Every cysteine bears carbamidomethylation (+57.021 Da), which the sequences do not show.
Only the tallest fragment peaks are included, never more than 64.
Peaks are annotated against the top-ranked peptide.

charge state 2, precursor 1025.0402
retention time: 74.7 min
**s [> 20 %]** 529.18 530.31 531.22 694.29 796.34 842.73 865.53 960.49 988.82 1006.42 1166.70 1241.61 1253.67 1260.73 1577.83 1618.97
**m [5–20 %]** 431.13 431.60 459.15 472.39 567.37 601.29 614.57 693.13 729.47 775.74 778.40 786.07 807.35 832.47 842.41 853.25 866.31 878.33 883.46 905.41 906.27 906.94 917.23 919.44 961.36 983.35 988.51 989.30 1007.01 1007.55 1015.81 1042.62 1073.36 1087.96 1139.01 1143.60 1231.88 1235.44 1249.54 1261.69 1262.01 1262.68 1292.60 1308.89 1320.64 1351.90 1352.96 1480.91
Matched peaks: y3 +QQR 431.13 | y4 +V 530.31 | y5 +A 601.29 | y6 +Q 729.47 | y7 +L 842.73 | y10 +PQV 1166.70 | y11 +S 1253.67 | y12 +V 1352.96 | y13 +Q 1480.91 | y14 +P 1577.83 | b5 472.39 | b8 +PQV 796.34 | b9 +S 883.46 | b13 1320.64 | b16 +QAV 1618.97 | b8-H2O 778.40 | b9-H2O 865.53
First choice: AQGQSPQVSPQVLQAVQQR
Estimated confidence: confident, 99%
Error: -5.1 ppm | Source protein: Uncharacterized protein (AB1Y20_010973, A0AB34IP25) | Location: 191-209 | Measured neutral mass: 2048.066 Da

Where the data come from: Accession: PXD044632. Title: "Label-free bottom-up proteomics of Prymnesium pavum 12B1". The sample was obtained from Prymnesium parvum. Digestion: trypsin. Fragment spectra were generated by CID and measured on Orbitrap Fusion. Fragment tolerance: 0.5 m/z.